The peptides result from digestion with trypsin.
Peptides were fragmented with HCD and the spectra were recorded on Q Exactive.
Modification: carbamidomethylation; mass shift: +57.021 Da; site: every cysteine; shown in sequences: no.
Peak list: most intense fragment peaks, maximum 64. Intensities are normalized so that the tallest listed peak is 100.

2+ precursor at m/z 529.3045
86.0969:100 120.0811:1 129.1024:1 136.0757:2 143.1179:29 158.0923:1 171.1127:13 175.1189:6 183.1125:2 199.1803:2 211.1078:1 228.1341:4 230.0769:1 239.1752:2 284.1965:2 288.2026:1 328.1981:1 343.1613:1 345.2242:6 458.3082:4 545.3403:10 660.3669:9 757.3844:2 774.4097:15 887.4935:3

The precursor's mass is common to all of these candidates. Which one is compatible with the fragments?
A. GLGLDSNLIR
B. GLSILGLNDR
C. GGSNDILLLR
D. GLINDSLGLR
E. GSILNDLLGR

Candidate D. Matching b and y ions: 5 for A, 3 for B, 2 for C, 10 for D and 3 for E.

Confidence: 99%
Peaks accounted for: [(175.1189, "y(1)"), (288.2026, "y(2)"), (345.2242, "y(3)"), (458.3082, "y(4)"), (545.3403, "y(5)"), (660.3669, "y(6)"), (774.4097, "y(7)"), (887.4935, "y(8)"), (171.1127, "b(2)"), (284.1965, "b(3)"), (158.0923, "y(1)-NH3"), (328.1981, "y(3)-NH3"), (757.3844, "y(7)-NH3"), (143.1179, "a(2)"), (228.1341, "internal IN"), (230.0769, "internal ND"), (343.1613, "internal IND"), (86.0969, "Imm-L/I")]